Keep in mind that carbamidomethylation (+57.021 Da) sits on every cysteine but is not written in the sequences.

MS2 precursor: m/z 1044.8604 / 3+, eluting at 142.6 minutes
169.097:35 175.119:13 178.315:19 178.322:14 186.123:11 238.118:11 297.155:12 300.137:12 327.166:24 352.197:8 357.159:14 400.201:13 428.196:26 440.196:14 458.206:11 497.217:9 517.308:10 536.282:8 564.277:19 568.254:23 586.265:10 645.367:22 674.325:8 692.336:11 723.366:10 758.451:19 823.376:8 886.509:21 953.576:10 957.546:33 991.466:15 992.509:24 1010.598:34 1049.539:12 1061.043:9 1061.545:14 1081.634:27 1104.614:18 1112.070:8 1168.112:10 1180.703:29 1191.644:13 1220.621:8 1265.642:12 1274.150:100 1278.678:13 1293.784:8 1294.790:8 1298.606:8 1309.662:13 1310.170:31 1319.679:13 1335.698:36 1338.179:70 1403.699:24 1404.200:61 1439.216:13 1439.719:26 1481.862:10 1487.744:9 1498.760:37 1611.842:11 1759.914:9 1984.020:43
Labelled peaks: y1 (175.119), y4 (517.308), y5 (645.367), y6 (758.451), y7 (886.509), y8 (957.546), y9 (1104.614), y10 (1191.644), y11 (1278.678), y12 (1335.698), y13 (1498.760), y14 (1611.842), y18 (1984.020), y18^2 (992.509), y19^2 (1061.043), y21^2 (1168.112), y23^2 (1274.150), y24^2 (1309.662), y25^2 (1338.179), y26^2 (1403.699), y27^2 (1439.216), y28^2 (1487.744), b4 (327.166), b5 (458.206), b7 (586.265), y3-H2O^2 (186.123), y23-NH3^2 (1265.642), b3-H2O (238.118), b5-H2O (440.196), b6-H2O (497.217), b7-H2O (568.254), internal PA (169.097), internal PAM (300.137), internal LTH (352.197), internal PAMG (357.159), internal PAMGA (428.196), internal PDLTH (564.277), y19^2+i (1061.545), y24^2+i (1310.170), y26^2+i (1404.200), y27^2+i (1439.719)
Peptide call: GTPAMGAPDLTHPAGFIYGSSFAQLQQTIR
Confidence in the match: 0.85
Formula: C140H214N38O42S
Calculated monoisotopic mass: 3131.5499 Da
Error: +3.0 ppm
Precursor neutral mass: 3131.559 Da
Order taken from the database: G1-T2, P8-D9, L10-T11, P13-F16, Q27-I29

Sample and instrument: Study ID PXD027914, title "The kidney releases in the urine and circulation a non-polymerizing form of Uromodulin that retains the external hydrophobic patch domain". Sample details: organism: Homo sapiens; method: Orbitrap Fusion Lumos, trypsin digest, EThcD. The proteins had been digested by trypsin. Fragmentation mode: HCD.